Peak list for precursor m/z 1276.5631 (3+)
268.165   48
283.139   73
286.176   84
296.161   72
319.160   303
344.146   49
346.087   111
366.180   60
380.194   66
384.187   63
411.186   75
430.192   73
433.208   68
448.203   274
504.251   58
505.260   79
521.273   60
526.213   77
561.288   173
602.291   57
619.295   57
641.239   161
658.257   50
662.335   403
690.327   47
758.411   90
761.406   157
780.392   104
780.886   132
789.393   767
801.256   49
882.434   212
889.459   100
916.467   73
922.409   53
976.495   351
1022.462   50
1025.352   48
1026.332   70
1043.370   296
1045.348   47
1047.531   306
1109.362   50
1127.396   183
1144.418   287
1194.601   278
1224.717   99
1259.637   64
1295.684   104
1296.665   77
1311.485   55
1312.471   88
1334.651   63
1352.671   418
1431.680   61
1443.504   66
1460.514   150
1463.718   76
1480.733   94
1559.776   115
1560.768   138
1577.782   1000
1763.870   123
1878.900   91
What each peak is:
| m/z | ion |
|---|---|
| 268.165 | a_3 |
| 283.139 | int. PQG |
| 296.161 | b_3 |
| 319.160 | y_3 |
| 344.146 | int. IDD |
| 346.087 | int. DDD |
| 384.187 | int. PQGT |
| 411.186 | b_4 |
| 430.192 | y_4-H2O |
| 433.208 | int. GFLD |
| 448.203 | y_4 |
| 526.213 | b_5 |
| 561.288 | y_5 |
| 602.291 | int. PQGTFA |
| 641.239 | b_6 |
| 662.335 | y_6 |
| 761.406 | y_7 |
| 780.392 | y_15-H2O++ |
| 780.886 | y_15-NH3++ |
| 789.393 | y_15++ |
| 882.434 | y_16++ |
| 889.459 | y_8 |
| 976.495 | y_9 |
| 1025.352 | b_9-H2O |
| 1043.370 | b_9 |
| 1047.531 | y_10 |
| 1127.396 | b_10-NH3 |
| 1144.418 | b_10 |
| 1194.601 | y_11 |
| 1311.485 | b_12-H2O |
| 1312.471 | b_12-NH3 |
| 1334.651 | y_13-H2O |
| 1352.671 | y_13 |
| 1443.504 | b_13-NH3 |
| 1463.718 | y_14-NH3 |
| 1480.733 | y_14 |
| 1559.776 | y_15-H2O |
| 1560.768 | y_15-NH3 |
| 1577.782 | y_15 |
| 1763.870 | y_16 |
| 1878.900 | y_17 |
Proposed sequence: [-17.0265]-QAIDDDC[+57.0215]NQTGQMTAGFLDWPQGTFASQVTLEGDK
Chance of being right: 99%
Alternative assignments: none
Modified residues: cyclisation to pyroglutamate on the N-terminus and carbamidomethylation on C7; Molecular formula: C163H243N43O60S2; Calculated monoisotopic mass: 3826.6727 Da; Share of listed intensity explained: 83%; Bonds covered: 20 of 34; Precursor neutral mass: 3826.667 Da

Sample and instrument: The sample material stems from Homo sapiens. Sample conditions: material: high-grade serous ovarian tumour tissue; clinical group: high-grade serous ovarian cancer. The digestion used trypsin. Ions fragmented via HCD.